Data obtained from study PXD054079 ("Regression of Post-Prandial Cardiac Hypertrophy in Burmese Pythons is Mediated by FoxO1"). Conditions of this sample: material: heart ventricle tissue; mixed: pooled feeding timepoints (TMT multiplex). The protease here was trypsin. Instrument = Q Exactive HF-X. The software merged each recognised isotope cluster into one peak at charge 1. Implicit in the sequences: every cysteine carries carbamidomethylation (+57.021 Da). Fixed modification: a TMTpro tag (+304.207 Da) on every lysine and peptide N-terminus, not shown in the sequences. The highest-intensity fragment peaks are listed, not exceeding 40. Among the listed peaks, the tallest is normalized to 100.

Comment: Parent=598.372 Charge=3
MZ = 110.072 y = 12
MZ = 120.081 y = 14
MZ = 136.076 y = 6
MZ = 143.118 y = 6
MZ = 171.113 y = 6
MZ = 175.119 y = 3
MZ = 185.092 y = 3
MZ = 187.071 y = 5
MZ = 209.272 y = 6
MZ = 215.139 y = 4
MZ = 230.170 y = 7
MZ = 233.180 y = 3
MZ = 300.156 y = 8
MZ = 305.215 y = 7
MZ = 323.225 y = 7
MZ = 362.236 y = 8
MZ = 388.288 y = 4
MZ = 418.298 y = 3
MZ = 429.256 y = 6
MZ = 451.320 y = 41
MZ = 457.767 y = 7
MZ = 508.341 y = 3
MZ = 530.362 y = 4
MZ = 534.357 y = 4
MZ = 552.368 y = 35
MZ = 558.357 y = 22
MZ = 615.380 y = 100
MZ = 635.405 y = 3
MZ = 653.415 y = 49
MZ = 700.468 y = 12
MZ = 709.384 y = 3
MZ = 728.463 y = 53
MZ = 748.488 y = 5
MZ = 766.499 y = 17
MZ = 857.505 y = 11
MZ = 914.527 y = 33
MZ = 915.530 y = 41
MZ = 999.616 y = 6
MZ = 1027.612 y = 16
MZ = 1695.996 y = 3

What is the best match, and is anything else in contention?
GPVGIEGLLTTK
Reliability: 99%

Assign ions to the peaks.
internal GI-CO 143.118 | internal GI 171.113 | internal EG 187.071 | internal LT 215.139 | internal GIE 300.156 | tag ion 305.215 | b1+ 362.236 | y1+ 451.320 | a3+ 530.362 | y2-H2O+ 534.357 | y2+ 552.368 | b3+ 558.357 | b4+ 615.380 | y3-H2O+ 635.405 | y3+ 653.415 | a5+ 700.468 | b5+ 728.463 | y4-H2O+ 748.488 | y4+ 766.499 | b6+ 857.505 | b7+ 914.527 | a8+ 999.616 | b8+ 1027.612

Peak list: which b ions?
b1, b3, b4, b5, b6, b7 and b8.